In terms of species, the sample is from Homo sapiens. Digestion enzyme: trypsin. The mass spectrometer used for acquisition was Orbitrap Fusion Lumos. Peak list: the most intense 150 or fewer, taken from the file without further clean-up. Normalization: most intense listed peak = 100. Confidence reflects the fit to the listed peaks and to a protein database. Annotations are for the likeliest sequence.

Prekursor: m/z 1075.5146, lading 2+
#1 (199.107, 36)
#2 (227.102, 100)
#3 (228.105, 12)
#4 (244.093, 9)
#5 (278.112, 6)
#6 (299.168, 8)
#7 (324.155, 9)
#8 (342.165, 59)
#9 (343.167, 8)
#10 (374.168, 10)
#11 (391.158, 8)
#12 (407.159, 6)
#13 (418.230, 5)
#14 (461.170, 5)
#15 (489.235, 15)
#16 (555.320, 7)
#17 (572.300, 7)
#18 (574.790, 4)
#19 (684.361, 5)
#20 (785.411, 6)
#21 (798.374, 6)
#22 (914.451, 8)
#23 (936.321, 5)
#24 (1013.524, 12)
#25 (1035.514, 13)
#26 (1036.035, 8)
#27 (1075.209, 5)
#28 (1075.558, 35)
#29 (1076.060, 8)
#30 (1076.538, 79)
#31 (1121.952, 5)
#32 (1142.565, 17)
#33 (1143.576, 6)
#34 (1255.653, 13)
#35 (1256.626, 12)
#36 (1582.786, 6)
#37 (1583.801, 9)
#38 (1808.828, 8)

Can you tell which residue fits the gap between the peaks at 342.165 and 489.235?
The gap equals 147.070 and corresponds to phenylalanine (F), which has a residue mass of 147.068.

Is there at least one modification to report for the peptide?
No, none.

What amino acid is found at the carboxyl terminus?
P, proline.

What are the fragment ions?
227.10 is y2-H2O, 228.11 is y2-H2O isotope, 244.09 is int. NE, 278.11 is int. YN, 299.17 is b3, 324.16 is y3-H2O, 342.17 is y3, 343.17 is y3 isotope, 374.17 is int. EFP, 391.16 is int. NEF, 489.24 is y4, 555.32 is b5, 684.36 is b6, 785.41 is b7, 914.45 is b8, 1013.52 is b9, 1142.57 is b10, 1143.58 is b10 isotope, 1255.65 is b11, 1808.83 is b15

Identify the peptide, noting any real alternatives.
NALKQETEVELYNEFPEP, firm

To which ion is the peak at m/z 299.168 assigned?
You are looking at b3 at m/z 299.168, which corresponds to the first 3 residues (NAL), charge 1+.

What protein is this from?
Ras-related protein Rab-7a (RAB7A, P51149), residues 172 to 189.